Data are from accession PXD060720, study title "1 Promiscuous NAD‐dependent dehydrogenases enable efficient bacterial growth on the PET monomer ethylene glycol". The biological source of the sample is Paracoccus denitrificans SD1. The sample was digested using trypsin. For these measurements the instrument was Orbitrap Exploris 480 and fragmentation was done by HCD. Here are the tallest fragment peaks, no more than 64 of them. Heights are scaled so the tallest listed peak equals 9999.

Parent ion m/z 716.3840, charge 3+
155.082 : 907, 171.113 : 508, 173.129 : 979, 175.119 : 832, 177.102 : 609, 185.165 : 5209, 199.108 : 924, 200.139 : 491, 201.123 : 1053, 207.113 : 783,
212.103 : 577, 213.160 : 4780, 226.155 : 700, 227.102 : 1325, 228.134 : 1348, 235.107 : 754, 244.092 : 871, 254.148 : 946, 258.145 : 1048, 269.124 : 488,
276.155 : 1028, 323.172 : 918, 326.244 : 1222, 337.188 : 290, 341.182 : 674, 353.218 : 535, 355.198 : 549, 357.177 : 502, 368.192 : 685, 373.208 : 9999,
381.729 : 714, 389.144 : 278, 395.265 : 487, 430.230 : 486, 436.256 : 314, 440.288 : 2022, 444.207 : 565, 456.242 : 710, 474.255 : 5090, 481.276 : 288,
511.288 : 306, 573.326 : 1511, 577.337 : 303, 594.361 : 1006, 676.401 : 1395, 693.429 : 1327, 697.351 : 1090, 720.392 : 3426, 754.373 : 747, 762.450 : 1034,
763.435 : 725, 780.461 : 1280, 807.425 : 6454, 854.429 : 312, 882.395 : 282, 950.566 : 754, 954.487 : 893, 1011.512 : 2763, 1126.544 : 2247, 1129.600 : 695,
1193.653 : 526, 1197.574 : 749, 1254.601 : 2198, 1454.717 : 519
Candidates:
#1 VILNPGVSLGADGFSFVTPEK (prob. 0.99)
PTMs: none
Precursor mass error: -0.4 ppm
Bonds covered: 17 of 20
Protein match: UDP-3-O-acylglucosamine N-acyltransferase (lpxD, A1B1F2)
Organism: Paracoccus denitrificans
Stretches of unproven order: V1-I2, P5-G6, E20-K21
Labelled peaks:
276.155,y2
373.208,y3
474.255,y4
573.326,y5
720.392,y6
807.425,y7
954.487,y8
1011.512,y9
1126.544,y10
1197.574,y11
1254.601,y12
1454.717,y14
854.429,y17++
213.160,b2
326.244,b3
440.288,b4
594.361,b6
693.429,b7
780.461,b8
950.566,b10
1193.653,b13
258.145,y2-H2O
355.198,y3-H2O
456.242,y4-H2O
577.337,b6-NH3
676.401,b7-NH3
762.450,b8-H2O
763.435,b8-NH3
185.165,a2
155.082,int. PG
171.113,int. LG
173.129,int. SL-CO
199.108,int. TP
200.139,int. LN-CO
201.123,int. SL
207.113,int. FS-CO
212.103,int. NP
227.102,int. PE
228.134,int. LN
235.107,int. FS
244.092,int. GAD
254.148,int. PGV
269.124,int. NPG
341.182,int. PGVS
357.177,int. LGAD
368.192,int. NPGV
511.288,int. PGVSLG